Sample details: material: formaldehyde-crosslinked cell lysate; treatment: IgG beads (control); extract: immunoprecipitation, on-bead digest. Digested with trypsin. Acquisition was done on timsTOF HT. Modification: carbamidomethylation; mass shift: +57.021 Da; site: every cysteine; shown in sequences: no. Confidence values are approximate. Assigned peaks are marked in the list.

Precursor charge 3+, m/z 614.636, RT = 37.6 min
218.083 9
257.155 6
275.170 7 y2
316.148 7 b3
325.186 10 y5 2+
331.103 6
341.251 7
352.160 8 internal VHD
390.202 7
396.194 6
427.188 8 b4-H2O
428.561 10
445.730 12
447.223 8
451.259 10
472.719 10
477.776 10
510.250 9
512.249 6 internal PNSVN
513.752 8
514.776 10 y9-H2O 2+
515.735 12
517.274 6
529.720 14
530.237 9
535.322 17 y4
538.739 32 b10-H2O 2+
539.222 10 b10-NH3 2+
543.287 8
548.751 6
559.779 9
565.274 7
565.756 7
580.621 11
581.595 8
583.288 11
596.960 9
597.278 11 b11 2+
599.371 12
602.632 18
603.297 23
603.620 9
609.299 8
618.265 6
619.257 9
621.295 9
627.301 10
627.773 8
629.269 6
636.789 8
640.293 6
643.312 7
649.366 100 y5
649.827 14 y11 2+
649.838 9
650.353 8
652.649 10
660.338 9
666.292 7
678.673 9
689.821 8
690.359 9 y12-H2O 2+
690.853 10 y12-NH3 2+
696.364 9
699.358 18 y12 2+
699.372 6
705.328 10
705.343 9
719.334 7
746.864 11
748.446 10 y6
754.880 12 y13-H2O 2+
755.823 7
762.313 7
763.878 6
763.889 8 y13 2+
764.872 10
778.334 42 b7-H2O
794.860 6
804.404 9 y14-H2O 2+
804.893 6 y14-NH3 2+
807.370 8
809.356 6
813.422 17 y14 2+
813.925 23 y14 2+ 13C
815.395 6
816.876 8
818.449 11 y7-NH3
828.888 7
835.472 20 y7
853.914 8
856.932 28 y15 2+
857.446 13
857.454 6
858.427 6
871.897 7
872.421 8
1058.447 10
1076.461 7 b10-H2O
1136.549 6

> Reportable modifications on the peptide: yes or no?
Nope.

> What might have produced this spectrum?
ESVEVHDPNSVNFLQK [0.99]

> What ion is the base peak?
m/z: 649.366 | Ion: y5 | Description: the last 5 residues (NFLQK), charge 1+

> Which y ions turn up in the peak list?
y2, y4, y5, y6, y7, y11, y12, y13, y14 and y15.